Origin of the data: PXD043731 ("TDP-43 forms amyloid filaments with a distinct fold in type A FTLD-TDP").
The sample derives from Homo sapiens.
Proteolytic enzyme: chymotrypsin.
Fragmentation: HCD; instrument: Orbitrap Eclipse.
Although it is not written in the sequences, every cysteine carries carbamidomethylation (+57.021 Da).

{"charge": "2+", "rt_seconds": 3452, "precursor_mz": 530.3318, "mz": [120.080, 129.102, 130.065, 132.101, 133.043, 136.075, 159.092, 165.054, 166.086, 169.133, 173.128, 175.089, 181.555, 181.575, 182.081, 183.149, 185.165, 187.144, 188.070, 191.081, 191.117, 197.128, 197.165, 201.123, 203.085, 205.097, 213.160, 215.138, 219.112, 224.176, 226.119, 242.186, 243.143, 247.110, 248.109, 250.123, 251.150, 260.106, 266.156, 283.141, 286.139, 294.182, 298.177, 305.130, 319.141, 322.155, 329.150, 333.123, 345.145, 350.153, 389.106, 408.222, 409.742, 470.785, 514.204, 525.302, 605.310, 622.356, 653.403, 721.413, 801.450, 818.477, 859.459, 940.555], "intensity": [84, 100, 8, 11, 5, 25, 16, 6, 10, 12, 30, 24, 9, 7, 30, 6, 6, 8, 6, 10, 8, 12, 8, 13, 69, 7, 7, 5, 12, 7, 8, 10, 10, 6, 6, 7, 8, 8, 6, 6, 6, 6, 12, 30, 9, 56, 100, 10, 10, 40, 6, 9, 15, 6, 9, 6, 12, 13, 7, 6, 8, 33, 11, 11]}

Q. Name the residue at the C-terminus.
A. Phenylalanine (F).

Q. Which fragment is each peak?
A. 120.080 immonium F | 818.477 y7 | 409.742 y7++ | 622.356 y5 | 242.186 b2 | 166.086 y1 | 408.222 y3 | 801.450 y7-NH3 | 224.176 b2-H2O | 294.182 y2

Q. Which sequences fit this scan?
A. KLPVTINKF (prob. 0.99)

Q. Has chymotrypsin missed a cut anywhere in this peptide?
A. There are none.

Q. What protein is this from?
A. AP-2 complex subunit alpha-1 (AP2A1, O95782), residues 856 to 864.